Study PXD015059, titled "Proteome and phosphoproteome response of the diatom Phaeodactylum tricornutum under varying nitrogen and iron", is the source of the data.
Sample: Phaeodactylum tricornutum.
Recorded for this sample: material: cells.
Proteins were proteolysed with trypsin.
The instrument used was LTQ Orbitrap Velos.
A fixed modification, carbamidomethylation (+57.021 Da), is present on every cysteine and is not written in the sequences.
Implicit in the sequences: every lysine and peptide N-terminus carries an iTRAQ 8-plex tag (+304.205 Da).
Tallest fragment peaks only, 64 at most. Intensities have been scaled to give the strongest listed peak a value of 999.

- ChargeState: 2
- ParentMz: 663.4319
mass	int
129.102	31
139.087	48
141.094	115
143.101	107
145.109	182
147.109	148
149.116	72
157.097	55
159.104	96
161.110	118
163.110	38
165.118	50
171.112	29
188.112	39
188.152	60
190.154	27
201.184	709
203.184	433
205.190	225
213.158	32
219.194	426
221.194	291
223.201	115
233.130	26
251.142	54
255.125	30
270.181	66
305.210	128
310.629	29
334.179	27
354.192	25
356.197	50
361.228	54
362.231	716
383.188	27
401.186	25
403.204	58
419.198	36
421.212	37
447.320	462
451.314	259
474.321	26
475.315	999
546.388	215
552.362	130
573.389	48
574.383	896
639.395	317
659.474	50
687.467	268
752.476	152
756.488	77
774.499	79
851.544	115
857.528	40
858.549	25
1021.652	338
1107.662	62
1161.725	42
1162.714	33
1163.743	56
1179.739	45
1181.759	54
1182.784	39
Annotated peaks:
y1	451.314
y2	552.362
y3	639.395
y4	752.476
y5	851.544
b1	362.231
b2	475.315
b3	574.383
b4	687.467
b5	774.499
b5-H2O	756.488
b6-H2O	857.528
a2	447.320
a3	546.388
a4	659.474
LV internal	213.158
whole tag	305.210
Assignment: GLVISTK [confident, 99%]
Molecular formula: C46[13C]14H108N14[15N]2O16
Mass error: -3.6 ppm
Intensity explained: 51%
Bond coverage: 6 of 6
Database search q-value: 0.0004
Protein match: Small ribosomal subunit protein uS17 N-terminal domain-containing protein (PHATRDRAFT_28562, B7G2U6)
Location: 82-88
Organism: Phaeodactylum tricornutum
Measured neutral mass: 1324.849 Da